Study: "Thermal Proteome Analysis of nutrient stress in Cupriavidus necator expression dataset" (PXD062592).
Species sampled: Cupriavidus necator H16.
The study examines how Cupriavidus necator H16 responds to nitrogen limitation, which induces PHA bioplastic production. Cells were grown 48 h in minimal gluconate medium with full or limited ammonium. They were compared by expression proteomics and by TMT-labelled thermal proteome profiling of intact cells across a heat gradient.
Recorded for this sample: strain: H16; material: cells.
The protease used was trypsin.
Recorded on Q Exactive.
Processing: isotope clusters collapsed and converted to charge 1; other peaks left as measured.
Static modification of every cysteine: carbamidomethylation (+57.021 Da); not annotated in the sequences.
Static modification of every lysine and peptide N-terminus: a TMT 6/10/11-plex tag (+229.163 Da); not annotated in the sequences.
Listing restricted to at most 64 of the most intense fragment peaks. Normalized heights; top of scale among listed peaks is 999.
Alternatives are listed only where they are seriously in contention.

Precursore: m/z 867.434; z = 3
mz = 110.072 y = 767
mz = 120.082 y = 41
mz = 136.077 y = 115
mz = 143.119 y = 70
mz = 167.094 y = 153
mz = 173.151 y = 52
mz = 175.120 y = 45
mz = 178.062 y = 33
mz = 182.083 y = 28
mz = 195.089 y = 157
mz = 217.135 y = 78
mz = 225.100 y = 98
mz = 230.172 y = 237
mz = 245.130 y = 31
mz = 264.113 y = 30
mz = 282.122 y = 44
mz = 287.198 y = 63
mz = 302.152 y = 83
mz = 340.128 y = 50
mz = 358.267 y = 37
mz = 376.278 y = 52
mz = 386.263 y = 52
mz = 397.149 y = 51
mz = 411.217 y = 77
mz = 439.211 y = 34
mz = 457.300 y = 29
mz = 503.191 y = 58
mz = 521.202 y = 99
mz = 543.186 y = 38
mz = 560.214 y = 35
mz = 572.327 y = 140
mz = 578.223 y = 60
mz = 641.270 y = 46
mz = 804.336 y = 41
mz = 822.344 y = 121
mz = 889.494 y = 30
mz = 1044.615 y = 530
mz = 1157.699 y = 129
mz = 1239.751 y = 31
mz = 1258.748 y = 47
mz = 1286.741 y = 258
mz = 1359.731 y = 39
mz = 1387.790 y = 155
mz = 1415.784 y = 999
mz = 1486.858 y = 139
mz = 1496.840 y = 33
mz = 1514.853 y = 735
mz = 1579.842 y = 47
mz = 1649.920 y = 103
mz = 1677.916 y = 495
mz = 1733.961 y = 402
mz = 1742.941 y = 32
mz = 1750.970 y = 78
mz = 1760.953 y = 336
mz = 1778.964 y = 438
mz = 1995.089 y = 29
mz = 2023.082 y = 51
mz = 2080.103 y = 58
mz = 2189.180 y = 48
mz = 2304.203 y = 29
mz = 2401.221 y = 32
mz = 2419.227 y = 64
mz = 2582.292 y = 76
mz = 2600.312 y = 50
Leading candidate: GVADKDIEEVYTPFGHSDY
How sure: 99%
Molecular formula: C112[13C]8H176N24[15N]2O38; Theoretical neutral mass: 2599.2848 Da; Explained intensity: 87%; Backbone bonds with an ion: 14 of 18; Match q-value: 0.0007; Residues whose order the peaks leave open: G1-V2, K5-D6, P13-F14, H16-S17
Marked peaks: immonium H (110.072), immonium F (120.082), immonium Y (136.077), internal GH-CO (167.094), y1 (182.083), internal GH (195.089), internal PF-CO (217.135), internal HS (225.100), cleaved tag (230.172), internal PF (245.130), internal GHS (282.122), internal PFG (302.152), internal HSD (340.128), a2 (358.267), b2 (386.263), internal GHSD (397.149), internal PFGH (439.211), b3 (457.300), y4-H2O (503.191), y4 (521.202), y5-H2O (560.214), b4 (572.327), y5 (578.223), internal PFGHSD (641.270), y7-H2O (804.336), y7 (822.344), b6 (1044.615), b7 (1157.699), a8 (1258.748), b8 (1286.741), a9 (1387.790), b9 (1415.784), a10 (1486.858), b10-H2O (1496.840), b10 (1514.853), a11 (1649.920), b11 (1677.916), a12 (1750.970), b12-H2O (1760.953), b12 (1778.964), a14 (1995.089), b14 (2023.082), b15 (2080.103), b17 (2304.203), b18-H2O (2401.221), b18 (2419.227), p (2600.312)